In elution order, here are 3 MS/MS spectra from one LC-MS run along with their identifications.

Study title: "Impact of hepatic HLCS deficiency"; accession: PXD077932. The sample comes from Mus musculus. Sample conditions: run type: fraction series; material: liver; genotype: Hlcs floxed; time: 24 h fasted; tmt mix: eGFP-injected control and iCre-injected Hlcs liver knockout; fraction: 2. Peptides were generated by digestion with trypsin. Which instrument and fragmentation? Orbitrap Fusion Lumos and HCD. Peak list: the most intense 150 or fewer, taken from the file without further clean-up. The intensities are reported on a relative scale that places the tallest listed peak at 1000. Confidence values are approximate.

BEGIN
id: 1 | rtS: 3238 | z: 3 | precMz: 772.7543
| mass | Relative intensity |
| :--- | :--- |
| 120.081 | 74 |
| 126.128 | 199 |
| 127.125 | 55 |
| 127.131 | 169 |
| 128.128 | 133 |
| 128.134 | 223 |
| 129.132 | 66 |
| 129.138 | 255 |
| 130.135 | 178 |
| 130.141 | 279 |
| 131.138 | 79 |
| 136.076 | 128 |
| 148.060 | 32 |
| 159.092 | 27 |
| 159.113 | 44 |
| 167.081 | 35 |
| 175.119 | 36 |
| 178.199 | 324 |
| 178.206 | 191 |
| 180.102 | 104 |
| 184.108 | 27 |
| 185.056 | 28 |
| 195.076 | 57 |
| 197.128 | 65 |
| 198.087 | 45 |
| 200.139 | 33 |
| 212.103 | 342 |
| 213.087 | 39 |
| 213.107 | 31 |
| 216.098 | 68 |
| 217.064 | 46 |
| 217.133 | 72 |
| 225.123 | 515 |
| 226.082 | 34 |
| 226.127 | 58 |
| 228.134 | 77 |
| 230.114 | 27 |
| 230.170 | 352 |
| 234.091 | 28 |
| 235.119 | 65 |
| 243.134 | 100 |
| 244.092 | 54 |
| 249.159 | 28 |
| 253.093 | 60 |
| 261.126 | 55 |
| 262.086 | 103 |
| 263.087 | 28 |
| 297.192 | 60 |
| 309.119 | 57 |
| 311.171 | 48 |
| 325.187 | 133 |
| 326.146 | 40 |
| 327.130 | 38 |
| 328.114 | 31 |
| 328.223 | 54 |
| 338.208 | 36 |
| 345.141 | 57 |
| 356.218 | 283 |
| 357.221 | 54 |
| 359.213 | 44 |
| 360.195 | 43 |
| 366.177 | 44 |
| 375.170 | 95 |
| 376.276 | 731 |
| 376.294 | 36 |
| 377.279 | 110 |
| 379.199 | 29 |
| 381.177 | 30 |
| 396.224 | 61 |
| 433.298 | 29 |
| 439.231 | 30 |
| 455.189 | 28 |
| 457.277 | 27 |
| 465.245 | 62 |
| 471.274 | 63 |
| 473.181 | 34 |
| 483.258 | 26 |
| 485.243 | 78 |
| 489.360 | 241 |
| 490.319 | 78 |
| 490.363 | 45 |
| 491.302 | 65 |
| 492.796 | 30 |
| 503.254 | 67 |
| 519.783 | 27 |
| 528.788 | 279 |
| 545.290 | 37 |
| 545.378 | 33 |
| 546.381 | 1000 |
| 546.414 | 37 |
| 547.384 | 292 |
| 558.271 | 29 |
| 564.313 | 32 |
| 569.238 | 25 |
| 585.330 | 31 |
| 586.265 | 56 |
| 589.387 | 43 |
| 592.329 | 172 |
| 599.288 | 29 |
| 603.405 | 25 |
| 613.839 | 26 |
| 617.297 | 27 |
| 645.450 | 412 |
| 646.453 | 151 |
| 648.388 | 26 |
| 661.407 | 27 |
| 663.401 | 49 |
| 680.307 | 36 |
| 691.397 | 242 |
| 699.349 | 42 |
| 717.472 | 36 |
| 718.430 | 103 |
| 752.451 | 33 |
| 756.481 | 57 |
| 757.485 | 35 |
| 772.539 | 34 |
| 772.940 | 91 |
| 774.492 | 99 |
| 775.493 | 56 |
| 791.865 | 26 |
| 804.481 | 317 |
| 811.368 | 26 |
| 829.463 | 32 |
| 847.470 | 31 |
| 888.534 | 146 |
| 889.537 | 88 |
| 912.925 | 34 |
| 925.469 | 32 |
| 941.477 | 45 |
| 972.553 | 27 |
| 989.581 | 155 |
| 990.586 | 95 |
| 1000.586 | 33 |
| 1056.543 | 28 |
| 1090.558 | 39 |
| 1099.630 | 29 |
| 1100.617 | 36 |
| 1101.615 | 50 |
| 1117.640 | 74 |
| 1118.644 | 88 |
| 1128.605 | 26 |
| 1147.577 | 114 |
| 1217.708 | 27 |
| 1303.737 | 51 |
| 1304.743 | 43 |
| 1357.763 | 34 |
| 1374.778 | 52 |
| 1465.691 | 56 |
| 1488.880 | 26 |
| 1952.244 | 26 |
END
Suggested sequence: [TMT6plex]-FSQVLHDIGENEGGIDK[TMT6plex] 90%
Molecular formula: C96[13C]8H164N24[15N]2O33
Calculated mass: 2315.2163 Da
Error: +10.7 ppm
Bond coverage: 12 of 16
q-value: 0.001
Marked peaks:
* 376.28 = y1
* 491.30 = y2
* 661.41 = y4
* 718.43 = y5
* 847.47 = y6
* 1090.56 = y8
* 1147.58 = y9
* 592.33 = b3
* 691.40 = b4
* 804.48 = b5
* 471.27 = b6²⁺
* 528.79 = b7²⁺
* 585.33 = b8²⁺
* 613.84 = b9²⁺
* 829.46 = y6-H2O
* 519.78 = b7-H2O²⁺
* 663.40 = a4
* 226.08 = int. EGG-H2O
* 228.13 = int. GGI
* 244.09 = int. EGG
* 366.18 = int. LHD
* 465.25 = int. VLHD
* 120.08 = imm(F)
* 230.17 = cleaved tag
* 126.13 = reporter ion
* 127.13 = reporter ion
* 127.13 = reporter ion
* 128.13 = reporter ion
* 128.13 = reporter ion
* 129.13 = reporter ion
* 129.14 = reporter ion
* 130.14 = reporter ion
* 130.14 = reporter ion
* 131.14 = reporter ion
* 377.28 = y1+i

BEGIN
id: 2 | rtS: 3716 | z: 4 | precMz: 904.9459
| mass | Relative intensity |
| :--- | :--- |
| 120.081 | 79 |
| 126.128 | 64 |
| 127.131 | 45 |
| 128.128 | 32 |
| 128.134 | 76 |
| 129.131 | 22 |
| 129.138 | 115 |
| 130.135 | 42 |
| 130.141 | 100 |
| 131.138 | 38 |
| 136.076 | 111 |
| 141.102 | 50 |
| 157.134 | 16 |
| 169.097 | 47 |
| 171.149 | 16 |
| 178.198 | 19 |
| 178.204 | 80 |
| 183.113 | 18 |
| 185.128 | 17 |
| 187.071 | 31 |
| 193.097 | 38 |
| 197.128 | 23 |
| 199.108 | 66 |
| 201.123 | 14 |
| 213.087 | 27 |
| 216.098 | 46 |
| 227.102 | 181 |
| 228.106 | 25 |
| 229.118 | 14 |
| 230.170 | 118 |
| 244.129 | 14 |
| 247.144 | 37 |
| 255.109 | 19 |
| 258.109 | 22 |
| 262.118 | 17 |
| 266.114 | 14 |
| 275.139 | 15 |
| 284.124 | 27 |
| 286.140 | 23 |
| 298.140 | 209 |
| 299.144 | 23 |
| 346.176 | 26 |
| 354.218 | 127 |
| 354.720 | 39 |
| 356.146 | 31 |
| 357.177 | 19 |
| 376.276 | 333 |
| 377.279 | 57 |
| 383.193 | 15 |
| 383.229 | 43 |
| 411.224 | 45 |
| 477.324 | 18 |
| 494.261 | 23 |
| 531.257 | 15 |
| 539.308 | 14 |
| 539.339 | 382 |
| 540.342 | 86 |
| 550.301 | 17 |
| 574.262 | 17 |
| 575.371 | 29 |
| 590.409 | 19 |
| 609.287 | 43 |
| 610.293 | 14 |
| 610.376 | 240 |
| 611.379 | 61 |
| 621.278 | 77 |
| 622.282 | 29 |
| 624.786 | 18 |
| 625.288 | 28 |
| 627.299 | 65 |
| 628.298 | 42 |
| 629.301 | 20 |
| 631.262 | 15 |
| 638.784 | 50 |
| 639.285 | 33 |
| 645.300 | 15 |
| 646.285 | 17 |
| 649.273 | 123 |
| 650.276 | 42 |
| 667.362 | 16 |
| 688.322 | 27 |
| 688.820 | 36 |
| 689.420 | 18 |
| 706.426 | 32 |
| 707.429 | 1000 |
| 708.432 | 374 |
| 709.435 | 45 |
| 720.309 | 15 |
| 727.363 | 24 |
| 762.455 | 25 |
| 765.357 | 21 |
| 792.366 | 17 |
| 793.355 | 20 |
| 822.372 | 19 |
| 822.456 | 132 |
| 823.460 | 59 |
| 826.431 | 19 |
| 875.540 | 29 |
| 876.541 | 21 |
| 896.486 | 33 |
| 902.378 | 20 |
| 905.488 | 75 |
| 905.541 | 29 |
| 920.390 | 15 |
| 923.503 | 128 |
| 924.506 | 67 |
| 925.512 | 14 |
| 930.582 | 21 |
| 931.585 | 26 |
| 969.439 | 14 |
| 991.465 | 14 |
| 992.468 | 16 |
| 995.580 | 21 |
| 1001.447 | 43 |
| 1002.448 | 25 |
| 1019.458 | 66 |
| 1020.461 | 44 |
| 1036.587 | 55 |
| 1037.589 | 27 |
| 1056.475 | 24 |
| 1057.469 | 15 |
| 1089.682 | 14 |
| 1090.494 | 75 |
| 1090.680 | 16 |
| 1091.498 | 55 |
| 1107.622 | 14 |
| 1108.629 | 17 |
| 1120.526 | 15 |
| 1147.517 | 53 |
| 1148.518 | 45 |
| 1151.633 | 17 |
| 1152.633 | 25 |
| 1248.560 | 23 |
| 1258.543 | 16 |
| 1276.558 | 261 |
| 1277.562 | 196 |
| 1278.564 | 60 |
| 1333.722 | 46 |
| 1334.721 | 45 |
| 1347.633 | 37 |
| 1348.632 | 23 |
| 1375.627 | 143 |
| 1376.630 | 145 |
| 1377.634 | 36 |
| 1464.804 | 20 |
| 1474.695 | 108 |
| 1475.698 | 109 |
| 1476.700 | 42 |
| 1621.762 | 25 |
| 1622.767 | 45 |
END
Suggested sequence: GYSFGHPSSVAGEVVFNTGLGGYPEALTDPAYK[TMT6plex] 90%
Molecular formula: C163[13C]4H243N38[15N]O51
Calculated mass: 3615.7725 Da
Error: -5.0 ppm
Bond coverage: 18 of 32
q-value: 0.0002
Species: Mus musculus
Marked peaks:
* 376.28 = y1
* 539.34 = y2
* 610.38 = y3
* 707.43 = y4
* 354.22 = y4²⁺
* 822.46 = y5
* 923.50 = y6
* 1036.59 = y7
* 1107.62 = y8
* 1333.72 = y10
* 667.36 = y10²⁺
* 649.27 = b6
* 920.39 = b9
* 1019.46 = b10
* 1090.49 = b11
* 1147.52 = b12
* 574.26 = b12²⁺
* 1276.56 = b13
* 638.78 = b13²⁺
* 1375.63 = b14
* 688.32 = b14²⁺
* 1474.70 = b15
* 1621.76 = b16
* 1347.63 = b27²⁺
* 689.42 = y4-H2O
* 631.26 = b6-H2O
* 902.38 = b9-H2O
* 1001.45 = b10-H2O
* 1258.54 = b13-H2O
* 193.10 = a2
* 621.28 = a6
* 991.47 = a10
* 1248.56 = a13
* 141.10 = int. PA-CO
* 157.13 = int. AL-CO
* 169.10 = int. PA
* 185.13 = int. AL
* 187.07 = int. GE
* 199.11 = int. PE-CO
* 201.12 = int. EV-CO
* 213.09 = int. DP
* 216.10 = int. NT
* 227.10 = int. PE
* 229.12 = int. EV
* 247.14 = int. VF
* 258.11 = int. AGE
* 262.12 = int. FN
* 284.12 = int. DPA
* 286.14 = int. GEV
* 298.14 = int. PEA
* 357.18 = int. VAGE
* 411.22 = int. PEAL
* 627.30 = int. PEALTD
* 120.08 = imm(F)
* 136.08 = imm(Y)
* 230.17 = cleaved tag
* 126.13 = reporter ion
* 127.13 = reporter ion
* 128.13 = reporter ion
* 128.13 = reporter ion
* 129.13 = reporter ion
* 129.14 = reporter ion
* 130.14 = reporter ion
* 130.14 = reporter ion
* 131.14 = reporter ion
* 228.11 = int. PE+i
* 299.14 = int. PEA+i
* 354.72 = y4²⁺+i
* 377.28 = y1+i
* 540.34 = y2+i
* 611.38 = y3+i
* 622.28 = a6+i
* 628.30 = int. PEALTD+i
* 629.30 = int. PEALTD+2i
* 639.29 = b13²⁺+i
* 650.28 = b6+i
* 688.82 = b14²⁺+i
* 708.43 = y4+i
* 709.44 = y4+2i
* 823.46 = y5+i
* 924.51 = y6+i
* 925.51 = y6+2i
* 992.47 = a10+i
* 1002.45 = b10-H2O+i
* 1020.46 = b10+i
* 1037.59 = y7+i
* 1091.50 = b11+i
* 1108.63 = y8+i
* 1148.52 = b12+i
* 1277.56 = b13+i
* 1278.56 = b13+2i
* 1334.72 = y10+i
* 1376.63 = b14+i
* 1377.63 = b14+2i
* 1475.70 = b15+i
* 1476.70 = b15+2i
* 1622.77 = b16+i

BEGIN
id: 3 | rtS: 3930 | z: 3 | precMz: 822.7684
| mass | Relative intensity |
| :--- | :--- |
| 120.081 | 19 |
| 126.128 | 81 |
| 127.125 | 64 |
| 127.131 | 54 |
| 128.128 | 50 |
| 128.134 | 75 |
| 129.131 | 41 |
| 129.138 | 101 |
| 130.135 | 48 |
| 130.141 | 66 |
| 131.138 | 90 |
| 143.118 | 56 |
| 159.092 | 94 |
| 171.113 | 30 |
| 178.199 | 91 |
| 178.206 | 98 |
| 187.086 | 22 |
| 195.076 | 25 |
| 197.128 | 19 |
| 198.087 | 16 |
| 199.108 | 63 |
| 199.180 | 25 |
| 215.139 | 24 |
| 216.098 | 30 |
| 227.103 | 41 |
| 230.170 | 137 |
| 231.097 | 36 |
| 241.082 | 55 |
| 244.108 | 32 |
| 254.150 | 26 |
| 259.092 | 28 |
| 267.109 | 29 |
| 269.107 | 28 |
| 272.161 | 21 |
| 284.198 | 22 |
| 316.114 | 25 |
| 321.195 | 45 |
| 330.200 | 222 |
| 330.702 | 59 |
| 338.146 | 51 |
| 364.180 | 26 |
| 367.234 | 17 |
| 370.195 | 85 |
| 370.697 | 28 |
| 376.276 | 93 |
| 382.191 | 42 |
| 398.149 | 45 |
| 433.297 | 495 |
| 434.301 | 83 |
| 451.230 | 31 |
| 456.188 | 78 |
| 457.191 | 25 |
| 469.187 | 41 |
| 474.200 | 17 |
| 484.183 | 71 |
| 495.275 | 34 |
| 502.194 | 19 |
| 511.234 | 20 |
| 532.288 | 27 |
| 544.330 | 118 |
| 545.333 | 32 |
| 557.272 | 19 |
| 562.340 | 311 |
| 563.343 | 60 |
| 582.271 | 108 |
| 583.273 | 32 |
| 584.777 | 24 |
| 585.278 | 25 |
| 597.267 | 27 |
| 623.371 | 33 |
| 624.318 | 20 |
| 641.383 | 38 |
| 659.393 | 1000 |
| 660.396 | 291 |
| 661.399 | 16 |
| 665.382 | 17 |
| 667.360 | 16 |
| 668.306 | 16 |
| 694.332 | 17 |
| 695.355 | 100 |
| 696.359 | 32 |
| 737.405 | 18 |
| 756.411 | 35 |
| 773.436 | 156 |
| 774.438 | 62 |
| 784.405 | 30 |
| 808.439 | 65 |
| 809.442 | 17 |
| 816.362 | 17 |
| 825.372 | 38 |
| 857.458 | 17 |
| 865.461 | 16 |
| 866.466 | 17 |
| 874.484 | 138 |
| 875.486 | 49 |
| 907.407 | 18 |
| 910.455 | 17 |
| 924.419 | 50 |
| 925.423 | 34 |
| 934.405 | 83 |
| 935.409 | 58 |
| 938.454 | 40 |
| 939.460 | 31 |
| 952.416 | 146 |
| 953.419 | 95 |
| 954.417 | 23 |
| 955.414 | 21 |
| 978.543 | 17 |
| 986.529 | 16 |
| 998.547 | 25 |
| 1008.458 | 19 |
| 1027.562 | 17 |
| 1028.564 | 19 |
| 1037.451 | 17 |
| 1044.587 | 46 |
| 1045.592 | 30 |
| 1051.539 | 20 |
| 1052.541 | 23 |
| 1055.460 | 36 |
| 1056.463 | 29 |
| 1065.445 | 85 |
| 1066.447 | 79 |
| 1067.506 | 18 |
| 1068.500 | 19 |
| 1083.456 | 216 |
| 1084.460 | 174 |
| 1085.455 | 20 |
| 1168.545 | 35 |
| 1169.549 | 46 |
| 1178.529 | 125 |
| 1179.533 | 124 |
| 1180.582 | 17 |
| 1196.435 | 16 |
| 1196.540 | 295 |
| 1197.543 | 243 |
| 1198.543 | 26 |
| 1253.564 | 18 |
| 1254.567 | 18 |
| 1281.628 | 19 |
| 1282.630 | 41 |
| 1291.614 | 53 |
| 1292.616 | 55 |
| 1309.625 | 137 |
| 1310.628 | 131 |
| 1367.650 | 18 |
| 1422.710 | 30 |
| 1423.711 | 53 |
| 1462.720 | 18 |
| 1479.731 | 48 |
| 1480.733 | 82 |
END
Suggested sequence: EEGWLAEHMLILGITNPEGK[TMT6plex] 99%
Molecular formula: C108[13C]4H177N26[15N]O33S
Calculated mass: 2465.2827 Da
Error: +0.3 ppm
Bond coverage: 15 of 19
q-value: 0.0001
Species: Mus musculus
Marked peaks:
* 376.28 = y1
* 433.30 = y2
* 562.34 = y3
* 659.39 = y4
* 330.20 = y4²⁺
* 773.44 = y5
* 874.48 = y6
* 1044.59 = y8
* 259.09 = b2
* 316.11 = b3
* 502.19 = b4
* 952.42 = b8
* 1083.46 = b9
* 1196.54 = b10
* 1309.63 = b11
* 1422.71 = b12
* 1479.73 = b13
* 544.33 = y3-H2O
* 641.38 = y4-H2O
* 321.20 = y4-H2O²⁺
* 756.41 = y5-NH3
* 857.46 = y6-NH3
* 1027.56 = y8-NH3
* 241.08 = b2-H2O
* 484.18 = b4-H2O
* 597.27 = b5-H2O
* 668.31 = b6-H2O
* 934.41 = b8-H2O
* 1065.45 = b9-H2O
* 1178.53 = b10-H2O
* 1291.61 = b11-H2O
* 231.10 = a2
* 474.20 = a4
* 924.42 = a8
* 1055.46 = a9
* 1168.55 = a10
* 1281.63 = a11
* 143.12 = int. LG-CO
* 171.11 = int. LG
* 197.13 = int. IT-H2O
* 198.09 = int. TN-H2O
* 199.11 = int. PE-CO
* 215.14 = int. IT
* 216.10 = int. TN
* 227.10 = int. PE
* 244.11 = int. GW
* 254.15 = int. GIT-H2O
* 267.11 = int. EH
* 269.11 = int. HM
* 272.16 = int. GIT
* 284.20 = int. ILG
* 338.15 = int. AEH
* 382.19 = int. HML
* 398.15 = int. EHM
* 451.23 = int. LAEH
* 469.19 = int. AEHM
* 495.28 = int. HMLI
* 511.23 = int. EHML
* 159.09 = imm(W)
* 230.17 = cleaved tag
* 126.13 = reporter ion
* 127.13 = reporter ion
* 127.13 = reporter ion
* 128.13 = reporter ion
* 128.13 = reporter ion
* 129.13 = reporter ion
* 129.14 = reporter ion
* 130.14 = reporter ion
* 130.14 = reporter ion
* 131.14 = reporter ion
* 330.70 = y4²⁺+i
* 434.30 = y2+i
* 545.33 = y3-H2O+i
* 563.34 = y3+i
* 660.40 = y4+i
* 661.40 = y4+2i
* 774.44 = y5+i
* 875.49 = y6+i
* 925.42 = a8+i
* 935.41 = b8-H2O+i
* 953.42 = b8+i
* 954.42 = b8+2i
* 955.41 = b8+3i
* 1028.56 = y8-NH3+i
* 1045.59 = y8+i
* 1056.46 = a9+i
* 1066.45 = b9-H2O+i
* 1084.46 = b9+i
* 1085.46 = b9+2i
* 1169.55 = a10+i
* 1179.53 = b10-H2O+i
* 1197.54 = b10+i
* 1198.54 = b10+2i
* 1292.62 = b11-H2O+i
* 1310.63 = b11+i
* 1480.73 = b13+i